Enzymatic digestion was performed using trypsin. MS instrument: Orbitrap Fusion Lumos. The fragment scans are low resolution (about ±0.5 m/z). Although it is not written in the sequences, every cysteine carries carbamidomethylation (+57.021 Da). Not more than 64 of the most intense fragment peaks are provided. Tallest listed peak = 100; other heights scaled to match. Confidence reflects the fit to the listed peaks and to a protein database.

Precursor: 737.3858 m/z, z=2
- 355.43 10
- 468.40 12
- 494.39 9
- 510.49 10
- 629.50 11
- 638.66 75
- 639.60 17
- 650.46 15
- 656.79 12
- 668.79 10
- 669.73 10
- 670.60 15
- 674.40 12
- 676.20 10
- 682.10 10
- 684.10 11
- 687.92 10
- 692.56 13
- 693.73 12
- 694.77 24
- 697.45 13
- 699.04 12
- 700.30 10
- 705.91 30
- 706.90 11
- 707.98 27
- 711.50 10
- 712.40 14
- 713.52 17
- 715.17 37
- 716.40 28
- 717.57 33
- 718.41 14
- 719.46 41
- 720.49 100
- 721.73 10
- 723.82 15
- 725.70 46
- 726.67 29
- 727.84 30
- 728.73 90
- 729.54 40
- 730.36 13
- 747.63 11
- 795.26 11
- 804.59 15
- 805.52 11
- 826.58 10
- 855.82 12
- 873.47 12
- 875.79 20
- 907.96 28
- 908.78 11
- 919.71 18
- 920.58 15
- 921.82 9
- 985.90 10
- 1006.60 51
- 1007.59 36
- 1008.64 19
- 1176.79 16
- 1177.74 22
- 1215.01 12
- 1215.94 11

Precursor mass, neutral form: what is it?
It is 1472.757 Da, since (m/z − 1.00728) × 2 gives that value.

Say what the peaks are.
650.46,y5
747.63,y6 +P
804.59,y7 +G
919.71,y8 +D
1006.60,y9 +S
1176.79,y11 +GI
638.66,y12²⁺ +V
355.43,b4
468.40,b5 +I
670.60,b7 +SD
728.73,precursor-H2O²⁺
1007.59,y9 13C

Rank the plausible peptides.
VVVGISDGPM[Oxidation]LENK
Estimated probability: 0.99
Next best: n/a

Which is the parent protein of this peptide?
Cytidyltransferase-like domain-containing protein (SELMODRAFT_432221, D8TFC4), residues 42 to 55 (other genes whose proteins hold it: 1).